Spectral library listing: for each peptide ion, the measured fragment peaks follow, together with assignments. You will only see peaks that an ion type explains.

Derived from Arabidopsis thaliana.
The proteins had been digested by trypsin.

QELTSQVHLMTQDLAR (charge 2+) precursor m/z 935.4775
175.12 [5] (y1+)
215.14 [2] (internal LT)
216.10 [2] (internal SQ)
230.11 [4] (a2+)
240.10 [4] (b2-H2O+)
241.08 [2] (b2-NH3+)
246.15 [2] (y2+)
258.11 [8] (b2+)
315.17 [1] (internal SQV)
317.14 [2] (internal TSQ)
353.18 [3] (b3-H2O+)
354.16 [2] (b3-NH3+)
359.24 [13] (y3+)
371.19 [5] (b3+)
454.23 [1] (b4-H2O+)
455.21 [8] (b4-NH3+)
472.24 [3] (b4+)
474.27 [3] (y4+)
541.26 [2] (b5-H2O+)
542.78 [4] (y9++)
559.27 [2] (b5+)
592.31 [1] (y10++)
602.32 [3] (y5+)
669.32 [4] (b6-H2O+)
687.33 [2] (b6+)
699.86 [8] (y12++)
703.37 [13] (y6+)
750.38 [8] (y13++)
768.39 [3] (b7-H2O+)
769.37 [5] (b7-NH3+)
786.40 [3] (b7+)
806.93 [10] (y14++)
834.41 [23] (y7+)
871.44 [3] (y15++)
906.43 [7] (b8-NH3+)
926.96 [100] (prec-NH3++)
947.49 [25] (y8+)
1019.51 [5] (b9-NH3+)
1036.54 [4] (b9+)
1067.53 [2] (y9-NH3+)
1084.55 [55] (y9+)
1150.55 [4] (b10-NH3+)
1167.58 [2] (b10+)
1183.62 [24] (y10+)
1311.68 [11] (y11+)
1380.69 [2] (y12-H2O+)
1398.71 [18] (y12+)
1499.76 [15] (y13+)
1612.84 [7] (y14+)
Est. probability: 99%